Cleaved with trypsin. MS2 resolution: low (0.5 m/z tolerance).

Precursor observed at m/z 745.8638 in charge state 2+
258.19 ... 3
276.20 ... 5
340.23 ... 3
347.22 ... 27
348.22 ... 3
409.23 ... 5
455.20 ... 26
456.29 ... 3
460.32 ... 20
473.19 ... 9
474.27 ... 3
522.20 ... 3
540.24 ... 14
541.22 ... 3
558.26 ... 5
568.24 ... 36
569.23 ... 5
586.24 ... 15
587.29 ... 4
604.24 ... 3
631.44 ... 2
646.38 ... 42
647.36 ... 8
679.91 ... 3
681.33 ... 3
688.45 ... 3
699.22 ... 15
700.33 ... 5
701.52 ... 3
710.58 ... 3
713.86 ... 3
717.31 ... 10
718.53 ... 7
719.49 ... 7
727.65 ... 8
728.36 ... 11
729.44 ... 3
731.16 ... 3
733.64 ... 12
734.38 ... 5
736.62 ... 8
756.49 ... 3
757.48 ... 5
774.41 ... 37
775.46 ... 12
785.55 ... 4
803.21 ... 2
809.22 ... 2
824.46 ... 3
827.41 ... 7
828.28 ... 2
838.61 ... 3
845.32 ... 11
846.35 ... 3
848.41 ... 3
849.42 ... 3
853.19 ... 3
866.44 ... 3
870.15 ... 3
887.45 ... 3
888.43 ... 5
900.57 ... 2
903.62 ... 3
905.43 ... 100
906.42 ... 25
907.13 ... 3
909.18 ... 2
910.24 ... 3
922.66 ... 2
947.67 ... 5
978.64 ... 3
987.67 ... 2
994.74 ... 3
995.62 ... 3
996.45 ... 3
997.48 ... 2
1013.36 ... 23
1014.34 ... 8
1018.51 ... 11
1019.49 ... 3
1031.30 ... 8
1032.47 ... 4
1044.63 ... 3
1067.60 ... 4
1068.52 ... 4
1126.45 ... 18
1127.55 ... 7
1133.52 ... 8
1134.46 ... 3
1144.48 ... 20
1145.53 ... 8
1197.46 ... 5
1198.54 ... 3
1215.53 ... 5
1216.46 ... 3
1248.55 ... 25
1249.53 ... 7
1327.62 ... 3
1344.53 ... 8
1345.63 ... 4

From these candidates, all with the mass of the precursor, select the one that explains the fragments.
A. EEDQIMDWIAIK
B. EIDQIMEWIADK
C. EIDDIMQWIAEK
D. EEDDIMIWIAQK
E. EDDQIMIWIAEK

Best fit: C

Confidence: 99%
Peak labels: 258.19 (y2-H2O+), 276.20 (y2+), 347.22 (y3+), 455.20 (b4-H2O+), 456.29 (b4-H2O+ isotope), 460.32 (y4+), 473.19 (b4+), 474.27 (b4+ isotope), 568.24 (b5-H2O+), 586.24 (b5+), 587.29 (b5+ isotope), 646.38 (y5+), 647.36 (y5+ isotope), 699.22 (b6-H2O+), 700.33 (b6-H2O+ isotope), 717.31 (b6+), 774.41 (y6+), 775.46 (y6+ isotope), 827.41 (b7-H2O+), 845.32 (b7+), 846.35 (b7+ isotope), 887.45 (y7-H2O+), 888.43 (y7-NH3+), 905.43 (y7+), 906.42 (y7+ isotope), 1013.36 (b8-H2O+), 1018.51 (y8+), 1019.49 (y8+ isotope), 1031.30 (b8+), 1032.47 (b8+ isotope), 1126.45 (b9-H2O+), 1133.52 (y9+), 1134.46 (y9+ isotope), 1144.48 (b9+), 1145.53 (b9+ isotope), 1197.46 (b10-H2O+), 1215.53 (b10+), 1216.46 (b10+ isotope), 1248.55 (y10+), 1249.53 (y10+ isotope), 1327.62 (b11-NH3+)